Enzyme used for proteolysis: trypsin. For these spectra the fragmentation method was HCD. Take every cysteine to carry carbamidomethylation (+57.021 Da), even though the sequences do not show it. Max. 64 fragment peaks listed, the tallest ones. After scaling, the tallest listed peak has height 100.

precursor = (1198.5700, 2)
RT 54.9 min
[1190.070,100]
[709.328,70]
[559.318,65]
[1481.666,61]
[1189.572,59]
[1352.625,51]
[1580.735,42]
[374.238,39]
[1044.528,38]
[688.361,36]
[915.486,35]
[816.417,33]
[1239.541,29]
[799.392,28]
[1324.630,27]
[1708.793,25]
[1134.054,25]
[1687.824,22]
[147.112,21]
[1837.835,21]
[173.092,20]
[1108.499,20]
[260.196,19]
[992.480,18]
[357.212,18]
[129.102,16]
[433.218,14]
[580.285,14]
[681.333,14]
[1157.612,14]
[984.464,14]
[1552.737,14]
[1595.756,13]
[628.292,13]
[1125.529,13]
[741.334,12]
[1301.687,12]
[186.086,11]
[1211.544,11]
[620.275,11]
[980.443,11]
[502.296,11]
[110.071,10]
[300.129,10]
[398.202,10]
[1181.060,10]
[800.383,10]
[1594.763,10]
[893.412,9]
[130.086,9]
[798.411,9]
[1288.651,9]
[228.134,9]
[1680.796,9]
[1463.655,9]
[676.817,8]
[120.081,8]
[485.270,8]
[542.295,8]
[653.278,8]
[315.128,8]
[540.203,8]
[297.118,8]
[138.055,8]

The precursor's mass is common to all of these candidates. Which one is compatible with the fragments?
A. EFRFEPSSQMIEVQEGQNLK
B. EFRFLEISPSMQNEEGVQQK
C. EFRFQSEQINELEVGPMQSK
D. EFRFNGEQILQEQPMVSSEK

Pick A, EFRFEPSSQMIEVQEGQNLK. Matches among the b and y ions: 29 for A, 10 for B, 5 for C and 5 for D.

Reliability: 90%
Assigned peaks: imm(F) 120.081, y1-18 129.102, y1-17 130.086, y1 147.112, int. GQ 186.086, int. VQ 228.134, y2 260.196, int. QEG-18 297.118, int. GQN 300.129, int. QEG 315.128, y3-17 357.212, y3 374.238, b3 433.218, y4-17 485.270, y4 502.296, y5-17 542.295, y5 559.318, b4 580.285, b10^2 620.275, b11^2 676.817, a5 681.333, y6 688.361, b5 709.328, b12^2 741.334, y7-18 798.411, y7-17 799.392, y7 816.417, b7 893.412, y8 915.486, b8 980.443, y9 1044.528, b9 1108.499, b19^2 1125.529, y19^2 1134.054, y10 1157.612, precursor-18^2 1189.572, precursor-17^2 1190.070, a10 1211.544, b10 1239.541, y11 1288.651, a11 1324.630, b11 1352.625, b12-18 1463.655, b12 1481.666, a13 1552.737, b13 1580.735, a14 1680.796, y15 1687.824, b14 1708.793, b15 1837.835